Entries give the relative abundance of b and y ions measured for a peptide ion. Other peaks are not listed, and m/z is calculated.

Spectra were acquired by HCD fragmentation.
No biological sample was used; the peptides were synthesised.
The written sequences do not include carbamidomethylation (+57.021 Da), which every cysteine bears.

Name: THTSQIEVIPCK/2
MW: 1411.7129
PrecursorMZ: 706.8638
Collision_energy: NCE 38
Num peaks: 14
147.113 10 y1
239.114 69 b2
307.143 43 y2
340.162 15 b3
404.196 100 y3
427.194 3 b4
517.280 8 y4
555.252 11 b5
668.336 11 b6
797.379 21 b7
896.447 14 b8
1009.531 3 b9
1073.566 1 y9
1174.614 3 y10

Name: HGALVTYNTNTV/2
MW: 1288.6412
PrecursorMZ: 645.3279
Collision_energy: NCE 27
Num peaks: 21
110.071 11 H immonium
118.086 5 y1
195.088 15 b2
219.134 47 y2
266.125 13 b3
333.177 9 y3
371.698 3 b7++
379.209 27 b4
428.719 6 b8++
434.225 5 y4
478.277 61 b5
479.243 20 b9++
548.267 7 y5
579.325 32 b6
586.788 100 b11++
742.388 38 b7
812.378 3 y7
856.431 46 b8
957.479 39 b9
1071.522 36 b10
1172.569 6 b11

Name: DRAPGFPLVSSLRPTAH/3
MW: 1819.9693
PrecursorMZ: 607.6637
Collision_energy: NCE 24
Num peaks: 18
156.077 56 y1
371.188 50 b7++
425.214 12 y4
427.730 19 b8++
434.735 12 y8++
477.264 25 b9++
484.270 19 y9++
581.315 6 y5
589.338 19 y11++
644.315 44 b6
698.888 25 b13++
739.909 6 y14++
775.428 6 y15++
781.432 12 y7
833.457 100 b16++
854.452 31 b8
868.464 56 y8
967.532 19 y9

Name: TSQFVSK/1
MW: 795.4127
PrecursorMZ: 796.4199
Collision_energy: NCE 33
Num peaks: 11
147.113 11 y1
189.087 7 b2
234.145 45 y2
317.146 74 b3
333.213 44 y3
464.214 100 b4
480.282 43 y4
563.282 20 b5
608.340 12 y5
650.314 6 b6
695.372 9 y6

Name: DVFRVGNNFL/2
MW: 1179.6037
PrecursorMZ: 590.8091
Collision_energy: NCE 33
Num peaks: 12
132.102 12 y1
215.103 20 b2
279.170 8 y2
451.728 5 b8++
518.272 18 b4
525.262 7 b9++
674.362 6 b6
788.405 22 b7
819.447 7 y7
902.448 100 b8
966.516 22 y8
1049.516 8 b9

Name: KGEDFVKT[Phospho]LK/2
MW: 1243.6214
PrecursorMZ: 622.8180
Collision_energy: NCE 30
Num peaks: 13
147.113 22 y1
186.124 3 b2
260.197 20 y2
315.166 4 b3
430.193 12 b4
441.211 3 y3
558.770 3 y9++
577.262 5 b5
676.330 23 b6
804.425 100 b7
815.443 5 y6
930.470 3 y7
1116.534 13 y9

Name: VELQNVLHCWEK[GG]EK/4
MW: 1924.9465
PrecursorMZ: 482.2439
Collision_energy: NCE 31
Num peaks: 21
147.113 19 y1
229.118 100 b2
276.155 20 y2
342.202 15 b3
470.261 13 b4
497.227 5 y6++
518.293 53 y3
528.924 3 y11+++
565.756 73 y7++
566.619 5 y12+++
584.304 27 b5
622.298 92 y8++
647.336 19 y4
671.832 31 y9++
683.372 2 b6
728.854 62 y10++
792.883 30 y11++
833.415 20 y5
993.446 41 y6
1130.505 9 y7
1243.589 4 y8

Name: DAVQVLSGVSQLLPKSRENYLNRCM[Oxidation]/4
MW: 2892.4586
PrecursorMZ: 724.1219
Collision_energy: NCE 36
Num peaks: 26
166.053 23 y1
187.071 73 b2
286.140 61 b3
326.084 3 y2
355.160 4 y5++
414.198 33 b4
496.234 5 y11+++
513.267 15 b5
528.585 4 y12+++
626.351 4 b6
675.672 20 y16+++
679.801 4 y10++
708.694 5 y17+++
727.702 19 y18+++
756.712 38 y19+++
792.375 100 y12++
794.407 26 y20+++
827.430 7 y21+++
848.917 37 y13++
905.459 28 y14++
969.488 14 y15++
1013.004 52 y16++
1062.538 5 y17++
1091.049 10 y18++
1134.565 24 y19++
1191.107 10 y20++